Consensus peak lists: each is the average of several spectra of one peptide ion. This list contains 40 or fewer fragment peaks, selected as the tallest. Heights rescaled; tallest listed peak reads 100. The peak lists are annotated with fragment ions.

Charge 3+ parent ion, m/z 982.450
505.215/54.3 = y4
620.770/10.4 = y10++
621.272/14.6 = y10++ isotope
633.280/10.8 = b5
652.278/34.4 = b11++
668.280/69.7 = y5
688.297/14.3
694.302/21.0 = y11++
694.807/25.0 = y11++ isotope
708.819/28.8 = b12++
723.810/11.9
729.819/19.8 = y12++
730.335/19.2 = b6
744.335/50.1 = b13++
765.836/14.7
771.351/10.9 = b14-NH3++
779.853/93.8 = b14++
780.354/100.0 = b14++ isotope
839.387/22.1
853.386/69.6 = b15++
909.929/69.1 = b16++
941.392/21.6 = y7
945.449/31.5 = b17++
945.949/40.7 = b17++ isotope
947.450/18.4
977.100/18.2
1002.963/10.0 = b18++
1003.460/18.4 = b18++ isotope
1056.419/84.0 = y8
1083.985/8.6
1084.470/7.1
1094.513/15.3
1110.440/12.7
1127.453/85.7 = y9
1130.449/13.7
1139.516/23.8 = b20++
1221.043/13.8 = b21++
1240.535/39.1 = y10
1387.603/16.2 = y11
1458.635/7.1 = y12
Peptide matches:
1) LC[Carbamidomethyl]AC[Carbamidomethyl]KPISEEDLAAFIADC[Carbamidomethyl]IYDQDK | 99%
Modified residues: carbamidomethylation on C2, carbamidomethylation on C4 and carbamidomethylation on C19
Elemental formula: C126H197N31O44S3
Explained intensity: 87%

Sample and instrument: This one is from Zea mays. For these spectra the fragmentation method was CID.